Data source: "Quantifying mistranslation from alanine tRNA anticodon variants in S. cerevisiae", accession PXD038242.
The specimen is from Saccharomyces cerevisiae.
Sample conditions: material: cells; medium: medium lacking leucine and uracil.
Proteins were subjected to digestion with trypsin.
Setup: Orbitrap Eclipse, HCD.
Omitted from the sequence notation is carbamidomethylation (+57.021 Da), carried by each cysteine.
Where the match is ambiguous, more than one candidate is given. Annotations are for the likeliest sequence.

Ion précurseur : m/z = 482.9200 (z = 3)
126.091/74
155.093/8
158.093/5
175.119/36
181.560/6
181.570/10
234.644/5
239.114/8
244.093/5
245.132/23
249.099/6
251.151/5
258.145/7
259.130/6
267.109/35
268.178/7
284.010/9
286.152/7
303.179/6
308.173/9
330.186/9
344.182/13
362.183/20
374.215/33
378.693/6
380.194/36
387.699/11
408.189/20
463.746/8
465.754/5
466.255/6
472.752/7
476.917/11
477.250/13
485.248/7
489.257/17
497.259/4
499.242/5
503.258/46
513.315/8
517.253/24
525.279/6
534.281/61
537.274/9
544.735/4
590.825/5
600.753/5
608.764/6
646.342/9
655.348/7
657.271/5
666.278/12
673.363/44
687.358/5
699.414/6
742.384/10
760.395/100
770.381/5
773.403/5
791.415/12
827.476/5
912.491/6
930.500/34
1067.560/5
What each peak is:
175.119 → y1
303.179 → y2
374.215 → y3
503.258 → y4
673.363 → y5
760.395 → y6
930.500 → y7
465.754 → y7(2+)
1067.560 → y8
534.281 → y8(2+)
590.825 → y9(2+)
655.348 → y10(2+)
267.109 → b2
380.194 → b3
517.253 → b4
259.130 → b4(2+)
687.358 → b5
344.182 → b5(2+)
387.699 → b6(2+)
472.752 → b7(2+)
537.274 → b8(2+)
158.093 → y1-NH3
286.152 → y2-NH3
485.248 → y4-H2O
742.384 → y6-H2O
912.491 → y7-H2O
525.279 → y8-H2O(2+)
646.342 → y10-H2O(2+)
249.099 → b2-H2O
362.183 → b3-H2O
499.242 → b4-H2O
378.693 → b6-H2O(2+)
463.746 → b7-H2O(2+)
239.114 → a2
489.257 → a4
476.917 → precursor-H2O(3+)
477.250 → precursor-NH3(3+)
251.151 → int(IH)
258.145 → int(K[Acetyl]S)
308.173 → int(HK[Acetyl])
126.091 → imm(K(ac)-NH3)
466.255 → y7(2+) isotope
Proposed peptides:
1) HEIHK[Acetyl]SK[Acetyl]EAQR [fairly confident, 90%]
Theoretical neutral mass: 1445.7375 Da
Bond coverage: 10 of 10
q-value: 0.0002
Organism: Saccharomyces cerevisiae
Observed mass: 1445.738 Da